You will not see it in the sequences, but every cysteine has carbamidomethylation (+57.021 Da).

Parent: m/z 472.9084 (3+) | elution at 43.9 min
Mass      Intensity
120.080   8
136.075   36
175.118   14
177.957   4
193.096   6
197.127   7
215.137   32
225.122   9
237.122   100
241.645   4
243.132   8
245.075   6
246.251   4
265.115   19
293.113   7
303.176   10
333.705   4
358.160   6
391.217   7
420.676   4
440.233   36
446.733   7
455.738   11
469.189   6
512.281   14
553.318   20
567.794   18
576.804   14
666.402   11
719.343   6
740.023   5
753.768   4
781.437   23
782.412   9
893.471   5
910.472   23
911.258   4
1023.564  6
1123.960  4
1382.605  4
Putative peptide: TYELEDLLHQR
Match confidence: very strong
Mods: none; Formula: C62H97N17O21; Precursor error: -0.8 ppm; Protein: Retinoblastoma-binding protein homolog 5 (rbbp-5, Q09309); Position in protein: 224-234; Organism: Caenorhabditis elegans; Residues whose order the peaks leave open: T1-Y2
Fragment assignments:
| m/z | ion |
|---|---|
| 136.08 | imm Y |
| 175.12 | y1 |
| 215.14 | internal EL-CO |
| 225.12 | internal EL-H2O |
| 237.12 | a2 |
| 243.13 | internal EL |
| 245.08 | internal ED |
| 265.12 | b2 |
| 293.11 | internal YE |
| 303.18 | y2 |
| 333.71 | y5^2 |
| 358.16 | internal LED |
| 391.22 | y6^2 |
| 440.23 | y3 |
| 446.73 | y7-H2O^2 |
| 455.74 | y7^2 |
| 512.28 | y8^2 |
| 553.32 | y4 |
| 567.79 | y9-H2O^2 |
| 576.80 | y9^2 |
| 666.40 | y5 |
| 781.44 | y6 |
| 910.47 | y7 |
| 1023.56 | y8 |

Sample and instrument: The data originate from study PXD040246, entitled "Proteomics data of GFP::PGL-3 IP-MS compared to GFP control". Sample from Caenorhabditis elegans. Experimental condition: material: embryos; treatment: heat stress (26 °C); extract: GFP-Trap immunoprecipitation. Digestion was done with trypsin. Note that the data were acquired on Orbitrap Exploris 480 with HCD fragmentation.